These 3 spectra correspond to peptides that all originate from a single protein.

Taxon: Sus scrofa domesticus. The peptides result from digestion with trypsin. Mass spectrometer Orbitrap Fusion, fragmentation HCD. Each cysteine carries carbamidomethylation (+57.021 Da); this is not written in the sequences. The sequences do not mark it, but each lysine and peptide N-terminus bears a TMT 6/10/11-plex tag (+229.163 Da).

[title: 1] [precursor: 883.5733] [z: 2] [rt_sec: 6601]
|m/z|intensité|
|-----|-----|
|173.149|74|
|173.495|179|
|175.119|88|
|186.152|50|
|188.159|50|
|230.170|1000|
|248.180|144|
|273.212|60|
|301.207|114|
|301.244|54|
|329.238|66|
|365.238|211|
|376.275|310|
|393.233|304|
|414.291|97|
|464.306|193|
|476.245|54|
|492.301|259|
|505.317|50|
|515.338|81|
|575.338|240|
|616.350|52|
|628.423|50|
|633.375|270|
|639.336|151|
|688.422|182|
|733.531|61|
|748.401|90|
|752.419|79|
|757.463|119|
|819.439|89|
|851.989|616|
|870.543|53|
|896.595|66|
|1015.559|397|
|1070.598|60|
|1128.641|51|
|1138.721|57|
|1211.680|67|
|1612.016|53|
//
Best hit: ALTLEIYKK (99%)
Peaks accounted for: 376.275 (y1), 733.531 (y2), 896.595 (y3), 1138.721 (y5), 301.207 (b1), 414.291 (b2), 515.338 (b3), 628.423 (b4), 757.463 (b5), 870.543 (b6), 273.212 (a1), 230.170 (whole tag)
Probably co-isolated: YVM(ox)LPVADQEK/2 at m/z 883.99, with 492.301 (b2), 505.317 (y2), 633.375 (y3), 639.336 (b3), 748.401 (y4), 752.419 (b4), 819.439 (y5), 1015.559 (y7), 1128.641 (y8)

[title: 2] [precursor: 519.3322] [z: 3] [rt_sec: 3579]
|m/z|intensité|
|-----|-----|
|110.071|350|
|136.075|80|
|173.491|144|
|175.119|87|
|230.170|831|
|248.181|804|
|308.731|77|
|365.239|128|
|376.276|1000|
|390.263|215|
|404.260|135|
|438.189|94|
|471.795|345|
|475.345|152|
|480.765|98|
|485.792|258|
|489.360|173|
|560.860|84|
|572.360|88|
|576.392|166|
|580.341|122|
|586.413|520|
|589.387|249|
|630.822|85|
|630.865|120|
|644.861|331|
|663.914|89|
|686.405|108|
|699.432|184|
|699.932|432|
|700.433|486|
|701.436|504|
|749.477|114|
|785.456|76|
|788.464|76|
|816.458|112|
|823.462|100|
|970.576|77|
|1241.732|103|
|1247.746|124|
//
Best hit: GKYYPLK (99%)
Peaks accounted for: 376.276 (y1), 489.360 (y2), 586.413 (y3), 749.477 (y4), 404.260 (b3^2+), 970.576 (b4), 485.792 (b4^2+), 136.075 (imm. Y), 230.170 (whole tag)

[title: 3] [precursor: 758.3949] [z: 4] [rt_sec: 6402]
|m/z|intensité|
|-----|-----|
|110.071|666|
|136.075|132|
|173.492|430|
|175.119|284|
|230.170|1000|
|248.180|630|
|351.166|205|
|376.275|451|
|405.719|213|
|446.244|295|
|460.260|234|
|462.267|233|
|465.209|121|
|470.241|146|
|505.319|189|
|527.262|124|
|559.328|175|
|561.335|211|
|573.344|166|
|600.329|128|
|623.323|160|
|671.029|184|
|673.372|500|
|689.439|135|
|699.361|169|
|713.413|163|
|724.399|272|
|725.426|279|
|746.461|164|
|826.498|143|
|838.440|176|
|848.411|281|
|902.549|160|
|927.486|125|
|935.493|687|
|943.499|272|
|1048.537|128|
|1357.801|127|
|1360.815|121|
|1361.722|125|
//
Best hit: TDLNHENLKGGDDLDPNYVLSSR (99%)
Peaks accounted for: 175.119 (y1), 462.267 (y4), 561.335 (y5), 724.399 (y6), 838.440 (y7), 935.493 (y8), 446.244 (b2), 559.328 (b3), 673.372 (b4), 405.719 (b5^2+), 470.241 (b6^2+), 527.262 (b7^2+), 623.323 (b13^3+), 1048.537 (b15^2+), 699.361 (b15^3+), 110.071 (imm. H), 136.075 (imm. Y), 230.170 (whole tag)

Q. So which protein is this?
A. Creatine kinase M-type (CKM, Q5XLD3).

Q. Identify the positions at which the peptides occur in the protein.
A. ALTLEIYKK (33-41), TDLNHENLKGGDDLDPNYVLSSR (108-130), GKYYPLK (171-177).

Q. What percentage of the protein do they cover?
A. 10%, that is 39 of 381 residues.